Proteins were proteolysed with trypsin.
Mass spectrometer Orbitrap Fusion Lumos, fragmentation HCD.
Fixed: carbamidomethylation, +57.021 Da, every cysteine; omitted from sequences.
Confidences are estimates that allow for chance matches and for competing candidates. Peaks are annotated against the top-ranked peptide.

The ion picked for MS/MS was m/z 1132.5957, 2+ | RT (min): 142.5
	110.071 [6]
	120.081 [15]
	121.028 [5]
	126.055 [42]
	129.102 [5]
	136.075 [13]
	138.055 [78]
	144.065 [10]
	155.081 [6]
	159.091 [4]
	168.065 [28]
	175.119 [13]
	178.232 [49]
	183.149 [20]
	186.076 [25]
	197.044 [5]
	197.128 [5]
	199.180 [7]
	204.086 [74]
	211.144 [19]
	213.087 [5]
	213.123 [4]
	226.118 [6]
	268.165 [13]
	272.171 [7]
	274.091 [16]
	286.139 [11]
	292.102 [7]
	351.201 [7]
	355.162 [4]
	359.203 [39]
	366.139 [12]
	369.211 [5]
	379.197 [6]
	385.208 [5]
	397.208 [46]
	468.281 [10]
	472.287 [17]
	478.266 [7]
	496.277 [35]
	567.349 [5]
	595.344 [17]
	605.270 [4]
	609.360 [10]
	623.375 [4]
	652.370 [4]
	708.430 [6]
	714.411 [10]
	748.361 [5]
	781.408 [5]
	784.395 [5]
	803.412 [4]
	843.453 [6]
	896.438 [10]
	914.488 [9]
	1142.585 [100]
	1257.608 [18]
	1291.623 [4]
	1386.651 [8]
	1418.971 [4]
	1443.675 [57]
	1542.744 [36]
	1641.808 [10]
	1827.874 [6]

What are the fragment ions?
y1 (175.119), a2 (199.180), PLG internal (268.165), GEV internal (286.139), y3 (359.203), GEVV internal (385.208), PLGE internal (397.208), y4 (472.287), PLGEV internal (496.277), PLGEVV internal (595.344), b6 (623.375), y6 (714.411), y7 (843.453), y8 (914.488), y10 (1142.585), y11 (1257.608), y12 (1386.651), y13 (1443.675), y14 (1542.744), y15 (1641.808), y17 (1827.874)

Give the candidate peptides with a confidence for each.
IIPLGEVVGEDPMAELEIPSR (prob. 99%)

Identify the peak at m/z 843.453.
The peak at m/z 843.453 is the ion y7, which here means the last 7 residues (ELEIPSR), charge 1+.

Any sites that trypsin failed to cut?
The peptide contains none.

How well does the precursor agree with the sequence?
Referenced to the computed m/z of 1132.5958, the error is -0.1 ppm.